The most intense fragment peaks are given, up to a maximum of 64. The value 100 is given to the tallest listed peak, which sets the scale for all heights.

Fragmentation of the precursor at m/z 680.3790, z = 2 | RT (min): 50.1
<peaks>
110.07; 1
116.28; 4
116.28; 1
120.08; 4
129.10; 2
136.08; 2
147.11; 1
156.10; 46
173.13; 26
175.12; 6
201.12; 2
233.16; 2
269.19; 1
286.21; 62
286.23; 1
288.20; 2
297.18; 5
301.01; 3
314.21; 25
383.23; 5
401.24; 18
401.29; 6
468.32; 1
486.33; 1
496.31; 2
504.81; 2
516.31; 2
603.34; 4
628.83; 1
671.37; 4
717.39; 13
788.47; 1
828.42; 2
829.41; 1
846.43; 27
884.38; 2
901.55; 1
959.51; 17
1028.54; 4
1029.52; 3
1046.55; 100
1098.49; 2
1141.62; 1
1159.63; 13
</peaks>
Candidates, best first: {"K[Lactyl]LSIENSDLLR": 0.90}
Modifications: lactylation on K1; Bonds covered: 10 of 10; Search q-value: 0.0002; Residues the ladder does not order: none
Peak labels:
175.12: y1+
288.20: y2+
401.29: y3+
516.31: y4+
603.34: y5+
717.39: y6+
846.43: y7+
959.51: y8+
1046.55: y9+
1159.63: y10+
314.21: b2+
401.24: b3+
828.42: y7-H2O+
829.41: y7-NH3+
1028.54: y9-H2O+
1029.52: y9-NH3+
1141.62: y10-H2O+
297.18: b2-NH3+
383.23: b3-H2O+
496.31: b4-H2O+
173.13: a1+
286.21: a2+
671.37: precursor-H2O++
201.12: int(LS)

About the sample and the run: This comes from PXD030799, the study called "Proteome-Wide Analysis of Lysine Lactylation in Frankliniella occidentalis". Sampled organism(s): Frankliniella sp. BIOUG14947-G11. Recorded for this sample: material: whole insect; extract: anti-lactyllysine immunoaffinity enrichment. Protease for the digest: trypsin. The instrument was Q Exactive HF, and the fragmentation method was HCD.